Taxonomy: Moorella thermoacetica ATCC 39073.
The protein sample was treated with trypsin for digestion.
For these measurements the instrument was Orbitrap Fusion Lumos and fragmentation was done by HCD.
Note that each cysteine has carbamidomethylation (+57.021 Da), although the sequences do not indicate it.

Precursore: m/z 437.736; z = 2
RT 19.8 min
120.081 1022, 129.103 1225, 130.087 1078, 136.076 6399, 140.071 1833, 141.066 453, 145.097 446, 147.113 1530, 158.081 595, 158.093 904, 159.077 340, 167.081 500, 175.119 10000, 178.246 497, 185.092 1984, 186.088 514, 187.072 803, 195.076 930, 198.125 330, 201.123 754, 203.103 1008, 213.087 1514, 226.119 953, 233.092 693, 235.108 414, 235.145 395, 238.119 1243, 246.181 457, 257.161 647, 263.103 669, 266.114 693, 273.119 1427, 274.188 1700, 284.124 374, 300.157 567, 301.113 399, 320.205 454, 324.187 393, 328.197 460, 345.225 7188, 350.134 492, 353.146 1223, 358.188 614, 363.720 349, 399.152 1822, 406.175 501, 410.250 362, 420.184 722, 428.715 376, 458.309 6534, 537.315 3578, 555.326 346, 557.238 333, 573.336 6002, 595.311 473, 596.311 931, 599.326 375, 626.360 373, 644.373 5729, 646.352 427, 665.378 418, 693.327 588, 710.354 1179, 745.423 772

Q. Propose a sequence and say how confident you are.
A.
- ETADIAVR, 99%

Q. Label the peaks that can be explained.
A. 158.093 y1-NH3, 159.077 internal AD-CO, 175.119 y1, 187.072 internal AD, 203.103 a2, 213.087 b2-H2O, 257.161 y2-NH3, 274.188 y2, 284.124 b3-H2O, 300.157 internal ADI, 328.197 y3-NH3, 345.225 y3, 399.152 b4-H2O, 458.309 y4, 555.326 y5-H2O, 573.336 y5, 626.360 y6-H2O, 644.373 y6, 745.423 y7